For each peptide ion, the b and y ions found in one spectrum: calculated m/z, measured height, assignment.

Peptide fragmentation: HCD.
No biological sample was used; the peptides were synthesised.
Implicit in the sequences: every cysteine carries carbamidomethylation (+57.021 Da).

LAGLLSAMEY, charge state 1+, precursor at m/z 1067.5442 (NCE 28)
185.13 4 b(2)
242.15 43 b(3)
311.12 13 y(2)
355.23 100 b(4)
442.16 13 y(3)
468.32 37 b(5)
555.35 19 b(6)
600.23 12 y(5)
626.39 50 b(7)
713.32 13 y(6)
757.43 32 b(8)
826.40 2 y(7)
883.42 5 y(8)
886.47 28 b(9)
954.46 2 y(9)

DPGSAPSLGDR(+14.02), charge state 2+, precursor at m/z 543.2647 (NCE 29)
189.13 6 y(1)
213.09 11 b(2)
270.11 11 b(3)
329.68 12 y(6)^2+
357.14 13 b(4)
361.18 4 y(3)
365.20 2 y(7)^2+
428.18 18 b(5)
474.27 2 y(4)
485.75 15 y(10)^2+
561.30 6 y(5)
658.35 100 y(6)
729.39 28 y(7)
816.42 14 y(8)
873.44 21 y(9)

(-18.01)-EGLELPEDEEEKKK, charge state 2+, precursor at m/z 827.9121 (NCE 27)
147.11 5 y(1)
275.21 5 y(2)
282.14 19 b(3)
403.30 5 y(3)
411.19 71 b(4)
524.27 11 b(5)
532.35 4 y(4)
566.28 33 y(9)^2+
622.82 22 y(10)^2+
661.39 3 y(5)
687.34 3 y(11)^2+
790.43 7 y(6)
905.46 5 y(7)
1034.50 4 y(8)
1131.55 100 y(9)
1244.64 5 y(10)
1508.71 2 b(13)

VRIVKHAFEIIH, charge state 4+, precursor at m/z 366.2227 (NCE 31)
156.08 100 y(1)
191.63 1 y(3)^2+
245.17 4 b(6)^3+
256.18 16 b(2)
269.16 30 y(2)
329.68 1 y(5)^2+
360.88 2 b(9)^3+
367.25 9 b(6)^2+
369.26 12 b(3)
382.24 10 y(3)
402.76 29 b(7)^2+
433.73 4 y(7)^2+
454.94 3 y(11)^3+
468.33 5 b(4)
476.30 8 b(8)^2+
497.78 1 y(8)^2+
511.29 10 y(4)
540.82 12 b(9)^2+
596.42 10 b(5)
597.36 1 b(10)^2+
658.36 3 y(5)
729.39 2 y(6)

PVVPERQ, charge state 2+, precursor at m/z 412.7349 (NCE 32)
147.08 11 y(1)
197.13 72 b(2)
265.14 6 y(4)^2+
296.20 6 b(3)
303.18 12 y(2)
432.22 4 y(3)
529.27 100 y(4)
628.34 74 y(5)
727.41 28 y(6)

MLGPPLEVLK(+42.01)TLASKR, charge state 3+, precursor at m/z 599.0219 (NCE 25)
245.13 15 b(2)
302.15 4 b(3)
675.41 1 y(6)
698.93 10 y(12)^2+
747.46 14 y(13)^2+
775.97 100 y(14)^2+
832.51 16 y(15)^2+
845.52 1 y(7)

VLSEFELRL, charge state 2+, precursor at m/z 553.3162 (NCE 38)
132.10 5 y(1)
213.16 17 b(2)
288.20 7 y(2)
300.19 2 b(3)
401.29 22 y(3)
530.33 8 y(4)
677.40 28 y(5)
806.44 12 y(6)
893.47 100 y(7)
1006.56 17 y(8)

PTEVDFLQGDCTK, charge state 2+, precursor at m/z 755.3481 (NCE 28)
147.11 5 y(1)
199.11 33 b(2)
248.16 6 y(2)
328.15 48 b(3)
408.19 21 y(3)
427.22 26 b(4)
523.22 8 y(4)
542.25 31 b(5)
580.24 55 y(5)
689.31 11 b(6)
706.82 4 y(12)^2+
708.30 40 y(6)
802.40 6 b(7)
821.38 45 y(7)
930.46 6 b(8)
968.45 50 y(8)
1083.48 100 y(9)
1102.51 6 b(10)
1182.55 58 y(10)
1311.59 59 y(11)
1412.64 36 y(12)

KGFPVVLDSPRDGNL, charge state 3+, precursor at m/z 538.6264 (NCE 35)
132.10 34 y(1)
186.12 3 b(2)
246.14 1 y(2)
265.16 2 b(5)^2+
333.19 33 b(3)
336.18 4 y(6)^2+
430.24 16 b(4)
529.31 93 b(5)
574.29 3 y(5)
628.38 100 b(6)
656.36 2 b(12)^2+
671.35 45 y(6)
684.87 5 b(13)^2+
741.89 35 b(14)^2+
743.39 4 y(14)^2+
758.38 52 y(7)
873.41 62 y(8)
943.52 1 b(9)
986.49 22 y(9)
1085.56 3 y(10)